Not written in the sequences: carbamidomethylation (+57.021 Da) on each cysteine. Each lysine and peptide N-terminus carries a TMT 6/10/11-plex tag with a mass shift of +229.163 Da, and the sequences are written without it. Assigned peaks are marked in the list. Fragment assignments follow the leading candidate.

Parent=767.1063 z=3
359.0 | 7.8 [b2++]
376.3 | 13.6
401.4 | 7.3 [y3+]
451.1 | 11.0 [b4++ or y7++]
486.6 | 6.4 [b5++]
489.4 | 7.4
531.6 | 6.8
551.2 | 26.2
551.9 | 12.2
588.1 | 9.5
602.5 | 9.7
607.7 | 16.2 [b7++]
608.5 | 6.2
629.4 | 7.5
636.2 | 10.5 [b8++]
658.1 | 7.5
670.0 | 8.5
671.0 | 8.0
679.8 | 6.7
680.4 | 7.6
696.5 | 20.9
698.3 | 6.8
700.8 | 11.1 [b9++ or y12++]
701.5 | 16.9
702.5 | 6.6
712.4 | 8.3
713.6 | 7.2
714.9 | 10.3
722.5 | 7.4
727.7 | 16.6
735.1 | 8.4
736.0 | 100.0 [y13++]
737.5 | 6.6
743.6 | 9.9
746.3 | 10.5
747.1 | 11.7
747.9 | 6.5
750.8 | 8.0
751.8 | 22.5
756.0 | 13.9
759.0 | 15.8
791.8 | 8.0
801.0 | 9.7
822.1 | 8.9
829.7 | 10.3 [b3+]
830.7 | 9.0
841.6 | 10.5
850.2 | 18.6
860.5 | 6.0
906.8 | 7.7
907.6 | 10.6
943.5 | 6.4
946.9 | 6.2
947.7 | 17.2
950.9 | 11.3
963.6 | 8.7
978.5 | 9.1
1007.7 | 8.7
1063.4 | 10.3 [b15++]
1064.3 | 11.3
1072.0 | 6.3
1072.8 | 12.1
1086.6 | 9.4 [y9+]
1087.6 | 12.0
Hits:
1. KEIAAELGEQNQELIR, very strong
Modified residues: only the fixed ones
Theoretical neutral mass: 2298.2949 Da
Backbone bonds with an ion: 7 of 15
Source protein: Nucleolar protein 9 (NOP9, Q86U38)
Neutral mass: 2298.297 Da

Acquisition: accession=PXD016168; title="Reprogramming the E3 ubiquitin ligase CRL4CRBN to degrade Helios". Sample organism: Homo sapiens. Sample conditions: run type: fraction series; strain: Jurkat; material: cells; health: T-cell acute lymphoblastic leukemia cell line; time: 4 hours; tmt channels: vehicle (DMSO) x3, ALV1 1 µM, ALV2 1 µM; fraction: 14. Proteolysis was carried out with trypsin. Mass spectrometer Orbitrap Fusion Lumos, fragmentation CID. The fragment scans are low resolution (about ±0.5 m/z).